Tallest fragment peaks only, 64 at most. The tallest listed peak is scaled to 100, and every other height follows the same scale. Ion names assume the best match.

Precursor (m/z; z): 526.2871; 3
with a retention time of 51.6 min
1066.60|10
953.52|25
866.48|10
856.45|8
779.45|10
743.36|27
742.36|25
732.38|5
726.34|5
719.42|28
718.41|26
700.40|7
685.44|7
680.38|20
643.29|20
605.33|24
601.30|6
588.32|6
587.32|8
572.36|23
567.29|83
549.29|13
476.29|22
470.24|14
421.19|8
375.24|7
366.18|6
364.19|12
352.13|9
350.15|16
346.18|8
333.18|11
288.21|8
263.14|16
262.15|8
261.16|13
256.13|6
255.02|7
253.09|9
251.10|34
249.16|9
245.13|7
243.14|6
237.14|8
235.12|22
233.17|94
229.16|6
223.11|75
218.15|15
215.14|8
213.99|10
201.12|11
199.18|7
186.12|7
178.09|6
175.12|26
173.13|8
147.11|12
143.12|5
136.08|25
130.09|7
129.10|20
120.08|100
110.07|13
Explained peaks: [(147.11, "y1"), (218.15, "y2"), (333.18, "y3"), (470.24, "y4"), (567.29, "y5"), (680.38, "y6"), (779.45, "y7"), (866.48, "y8"), (953.52, "y9"), (1066.60, "y10"), (261.16, "b2"), (129.10, "y1-H2O"), (130.09, "y1-NH3"), (201.12, "y2-NH3"), (549.29, "y5-H2O"), (233.17, "a2"), (223.11, "SY-CO internal"), (235.12, "PH internal"), (251.10, "SY internal"), (253.09, "HD internal"), (346.18, "ISY-H2O internal"), (350.15, "PHD internal"), (364.19, "ISY internal"), (421.19, "PHDA internal"), (110.07, "imm(H)"), (120.08, "imm(F)"), (136.08, "imm(Y)")]
Top candidate: FISYLSSVLPHDAK, almost certain, 99%
Error: +6.2 ppm
Matched intensity: 62%
Backbone bonds with an ion: 11 of 13
Protein match: DNA replication ATP-dependent helicase/nuclease DNA2 (DNA2, P51530)
Residues: 603-616
Measured neutral mass: 1575.839 Da

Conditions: Source organism: Homo sapiens. Note that fragmentation was by HCD.